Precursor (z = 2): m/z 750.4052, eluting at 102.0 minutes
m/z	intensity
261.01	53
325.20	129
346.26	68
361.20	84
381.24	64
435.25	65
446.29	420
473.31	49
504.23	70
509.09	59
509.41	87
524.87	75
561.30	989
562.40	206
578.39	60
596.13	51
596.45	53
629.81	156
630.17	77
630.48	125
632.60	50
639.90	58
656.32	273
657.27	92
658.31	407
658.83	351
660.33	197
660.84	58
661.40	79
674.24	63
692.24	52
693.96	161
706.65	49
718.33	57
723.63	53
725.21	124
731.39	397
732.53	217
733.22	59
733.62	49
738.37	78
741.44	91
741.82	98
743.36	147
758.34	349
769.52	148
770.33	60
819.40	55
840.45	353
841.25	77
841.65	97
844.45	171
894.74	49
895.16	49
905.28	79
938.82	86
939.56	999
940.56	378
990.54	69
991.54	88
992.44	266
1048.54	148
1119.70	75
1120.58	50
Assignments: y_4+ = 446.29; y_5+ +D = 561.30; y_6+ +V = 660.33; y_7+ +A = 731.39; y_8+ +I = 844.45; y_9+ +F = 991.54; y_10+ +Q = 1119.70; y_12++ +PV = 658.31; y_13++ +A = 693.96; b_4+ = 381.24; b_5+ +Q = 509.41; b_6+ +F = 656.32; b_7+ +I = 769.52; b_8+ +A = 840.45; b_9+ +V = 939.56; y_5+ isotope = 562.40; b_6+ isotope = 657.27; y_7+ isotope = 732.53; b_7+ isotope = 770.33; b_9+ isotope = 940.56; y_10+ isotope = 1120.58
Top hit: (ac)-AAPVQFIAVDPTTK
Probability correct: 99%
Molecular formula: C69H110N16O21; Mass error: -4.9 ppm; Bonds covered: 9 of 13; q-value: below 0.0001; Protein match: GB1/RHD3-type G domain-containing protein (AB1Y20_018154, A0AB34JQP7); Residues: 2-15; Protein's organism: Prymnesium parvum; Measured neutral mass: 1498.796 Da; Residues whose order the peaks leave open: P3-V4, P11-K14

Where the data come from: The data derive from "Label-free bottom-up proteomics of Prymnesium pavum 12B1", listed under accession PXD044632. Sample from Prymnesium parvum. Conditions of this sample: strain: 12B1; material: lyophilized cell pellet; extract: tryptic peptides (urea/SDS lysate). Protein cleavage by trypsin. Spectra were recorded on Orbitrap Fusion using CID fragmentation. Fragments were measured at unit resolution, so match them within 0.5 m/z.